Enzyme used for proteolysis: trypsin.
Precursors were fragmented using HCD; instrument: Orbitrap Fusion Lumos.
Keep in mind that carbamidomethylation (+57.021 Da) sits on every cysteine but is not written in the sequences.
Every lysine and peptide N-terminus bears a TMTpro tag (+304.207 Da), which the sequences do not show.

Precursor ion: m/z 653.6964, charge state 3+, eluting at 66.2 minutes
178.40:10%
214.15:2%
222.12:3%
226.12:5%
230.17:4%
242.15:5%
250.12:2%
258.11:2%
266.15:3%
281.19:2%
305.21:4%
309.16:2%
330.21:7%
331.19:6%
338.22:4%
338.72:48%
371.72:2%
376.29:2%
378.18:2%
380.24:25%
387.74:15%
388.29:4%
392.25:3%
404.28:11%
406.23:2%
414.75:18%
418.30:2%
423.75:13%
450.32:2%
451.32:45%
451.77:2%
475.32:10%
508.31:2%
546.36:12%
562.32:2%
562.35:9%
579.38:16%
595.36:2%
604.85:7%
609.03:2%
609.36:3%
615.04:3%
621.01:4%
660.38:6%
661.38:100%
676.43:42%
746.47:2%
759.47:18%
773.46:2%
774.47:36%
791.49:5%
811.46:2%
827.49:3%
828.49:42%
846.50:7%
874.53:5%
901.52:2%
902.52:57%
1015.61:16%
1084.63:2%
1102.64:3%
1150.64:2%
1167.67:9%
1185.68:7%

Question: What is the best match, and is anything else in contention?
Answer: VAADLQLST(ph)PQK
Reliability: 99%
Other contenders: none in contention

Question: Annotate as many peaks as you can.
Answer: 214.15: int. LQ-28 | 226.12: int. PQ | 242.15: int. LQ | 258.11: int. AAD | 305.21: whole tag | 330.21: y3-17^2 | 338.72: y3^2 | 376.29: a1 | 380.24: y4-98^2 | 404.28: b1 | 423.75: y5-98^2 | 451.32: y1 | 475.32: b2 | 546.36: b3 | 562.35: y2-17 | 579.38: y2 | 661.38: b4 | 676.43: y3 | 746.47: a5 | 759.47: y4-98 | 774.47: b5 | 846.50: y5-98 | 874.53: a6 | 902.52: b6 | 1015.61: b7 | 1084.63: b8-18 | 1102.64: b8 | 1185.68: b9-98

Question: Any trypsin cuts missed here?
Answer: Missed cleavages: none.

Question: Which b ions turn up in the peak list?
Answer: b1, b2, b3, b4, b5, b6, b7 and b8.